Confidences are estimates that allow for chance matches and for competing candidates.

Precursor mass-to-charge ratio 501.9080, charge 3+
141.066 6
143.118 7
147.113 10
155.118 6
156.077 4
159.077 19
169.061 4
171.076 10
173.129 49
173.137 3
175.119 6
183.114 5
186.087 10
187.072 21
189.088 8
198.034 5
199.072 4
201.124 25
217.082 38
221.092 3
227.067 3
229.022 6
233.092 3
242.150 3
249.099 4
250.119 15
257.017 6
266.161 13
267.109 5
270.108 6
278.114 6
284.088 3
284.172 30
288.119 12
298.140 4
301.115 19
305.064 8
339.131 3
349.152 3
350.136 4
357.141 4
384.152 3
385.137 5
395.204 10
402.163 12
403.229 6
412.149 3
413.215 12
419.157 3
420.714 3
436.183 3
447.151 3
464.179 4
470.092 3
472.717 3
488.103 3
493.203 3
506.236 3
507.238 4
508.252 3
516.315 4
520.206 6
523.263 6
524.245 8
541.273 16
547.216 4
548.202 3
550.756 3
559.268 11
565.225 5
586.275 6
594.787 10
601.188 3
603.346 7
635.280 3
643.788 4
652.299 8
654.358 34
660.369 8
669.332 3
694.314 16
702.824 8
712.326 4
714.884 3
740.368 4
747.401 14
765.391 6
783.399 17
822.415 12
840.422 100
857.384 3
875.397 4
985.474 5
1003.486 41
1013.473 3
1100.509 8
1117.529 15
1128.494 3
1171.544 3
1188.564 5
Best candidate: VTDANYGELQEHK, probability 99%
Molecular formula: C64H98N18O24 | Calculated mass: 1502.7001 Da | Matched intensity: 77% | From protein: V-set and transmembrane domain-containing protein 2A (Vstm2a, Q8R0A6) | Protein positions: 129-141
Fragment annotation: 147.113 [y1 +K], 284.172 [y2 +H], 413.215 [y3 +E], 541.273 [y4 +Q], 654.358 [y5 +L], 783.399 [y6 +E], 840.422 [y7 +G], 420.714 [y7^2+], 1003.486 [y8 +Y], 1117.529 [y9 +N], 559.268 [y9^2+], 1188.564 [y10 +A], 594.787 [y10^2+], 652.299 [y11^2+ +D], 702.824 [y12^2+ +T], 201.124 [b2 +VT], 266.161 [y2-H2O], 395.204 [y3-H2O], 523.263 [y4-H2O], 524.245 [y4-NH3], 765.391 [y6-H2O], 822.415 [y7-H2O], 985.474 [y8-H2O], 1100.509 [y9-NH3], 550.756 [y9-NH3^2+], 1171.544 [y10-NH3], 586.275 [y10-NH3^2+], 643.788 [y11-NH3^2+], 694.314 [y12-NH3^2+], 183.114 [b2-H2O], 298.140 [b3-H2O], 173.129 [a2], 159.077 [internal DA-CO], 186.087 [internal AN], 187.072 [internal DA], 189.088 [internal TD-CO], 199.072 [internal TD-H2O], 217.082 [internal TD], 221.092 [internal YG], 242.150 [internal LQ], 249.099 [internal EH-H2O], 250.119 [internal NY-CO], 267.109 [internal EH], 270.108 [internal TDA-H2O], 278.114 [internal NY], 288.119 [internal TDA], 301.115 [internal DAN], 349.152 [internal ANY], 350.136 [internal YGE], 402.163 [internal TDAN], 464.179 [internal DANY], 508.252 [internal LQEH]

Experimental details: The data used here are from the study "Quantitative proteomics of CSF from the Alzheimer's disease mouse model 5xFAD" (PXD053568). Sample organism: Mus musculus. The sample: material: cerebrospinal fluid. Proteolysis was carried out with trypsin. Acquisition details: instrument Q Exactive HF, fragmentation HCD.